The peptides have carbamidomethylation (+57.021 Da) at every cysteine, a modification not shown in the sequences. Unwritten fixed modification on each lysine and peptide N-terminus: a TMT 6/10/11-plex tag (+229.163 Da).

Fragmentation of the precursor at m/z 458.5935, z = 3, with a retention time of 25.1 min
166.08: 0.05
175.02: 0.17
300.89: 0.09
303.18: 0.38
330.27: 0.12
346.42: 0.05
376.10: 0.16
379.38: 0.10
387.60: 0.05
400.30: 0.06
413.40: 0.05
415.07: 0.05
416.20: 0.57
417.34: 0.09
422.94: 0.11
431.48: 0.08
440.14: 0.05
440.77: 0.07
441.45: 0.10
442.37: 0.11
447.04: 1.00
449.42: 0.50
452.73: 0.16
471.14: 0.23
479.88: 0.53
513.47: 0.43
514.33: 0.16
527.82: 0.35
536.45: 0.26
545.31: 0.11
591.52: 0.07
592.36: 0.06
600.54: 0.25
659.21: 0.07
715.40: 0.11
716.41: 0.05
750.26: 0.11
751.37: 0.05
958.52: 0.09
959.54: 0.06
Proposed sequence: LGLSDNEIQR
Posterior probability: 99%
Other candidates: -
Monoisotopic mass: 1372.7513 Da; Precursor error: +5.3 ppm; Explained intensity: 55%; Backbone bonds with an ion: 8 of 9; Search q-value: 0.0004; Precursor neutral mass: 1372.759 Da; Stretches of unproven order: L1-G2
Peak labels:
175.02,y1+
303.18,y2+
416.20,y3+
545.31,y4+
659.21,y5+
330.27,y5++
387.60,y6++
431.48,y7++
400.30,b2+
513.47,b3+
300.89,b4++
715.40,b5+
958.52,b7+
479.88,b7++
536.45,b8++
600.54,b9++
591.52,b9-H2O++
452.73,prec-H2O+++
417.34,y3+ isotope
514.33,b3+ isotope
716.41,b5+ isotope
959.54,b7+ isotope

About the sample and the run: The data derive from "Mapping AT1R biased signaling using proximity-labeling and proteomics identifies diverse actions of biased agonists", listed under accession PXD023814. The sample was obtained from Homo sapiens. The sample: material: cells (streptavidin-enriched proximity-labeled proteins); genotype: doxycycline-inducible AT1R-APEX overexpression; extract: biotin-streptavidin enrichment; method: TMT multiplexed labeling, Orbitrap. The enzyme used for digestion was trypsin. Frag. method: CID. Fragment tolerance: 0.5 m/z.